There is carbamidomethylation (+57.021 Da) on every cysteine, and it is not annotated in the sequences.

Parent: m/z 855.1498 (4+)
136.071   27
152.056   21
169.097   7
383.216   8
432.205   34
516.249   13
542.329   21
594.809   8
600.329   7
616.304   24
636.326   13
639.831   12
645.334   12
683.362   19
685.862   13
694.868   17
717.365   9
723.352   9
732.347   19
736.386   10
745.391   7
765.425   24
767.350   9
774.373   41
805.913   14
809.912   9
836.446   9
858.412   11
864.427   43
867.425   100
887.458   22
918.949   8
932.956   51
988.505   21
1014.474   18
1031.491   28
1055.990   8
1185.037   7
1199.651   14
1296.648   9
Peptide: SRPEAVSHPLNTVTEDMYTNGSPAPGS[+79.9663]PAQVK [90%]
Modifications: phosphorylation on S27; Molecular formula: C142H226N41O53PS; Theoretical neutral mass: 3416.5708 Da; Matched intensity: 54%; Backbone bonds with an ion: 11 of 31; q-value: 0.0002; Protein's organism: Homo sapiens; Measured neutral mass: 3416.570 Da
Peak labels: y5 = 542.329, y8 2+ = 432.205, y10 = 1031.491, y10 2+ = 516.249, b8 = 864.427, b11 2+ = 594.809, b12 2+ = 645.334, b13 2+ = 694.868, b14 2+ = 745.391, b15 2+ = 809.912, b16 2+ = 867.425, b18 2+ = 1014.474, y8-H3PO4 = 765.425, y8-H3PO4 2+ = 383.216, b12-H2O 2+ = 636.326, b13-H2O 2+ = 685.862, b14-H2O 2+ = 736.386, b16-H2O 2+ = 858.412, b19-H2O 2+ = 1055.990, b22-H2O 2+ = 1185.037, int PA = 169.097

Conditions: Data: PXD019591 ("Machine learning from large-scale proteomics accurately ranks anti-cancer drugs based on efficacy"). organism=Homo sapiens. Experimental condition: material: cancer cell line. The digestion used trypsin. Spectra were acquired on Q Exactive Plus.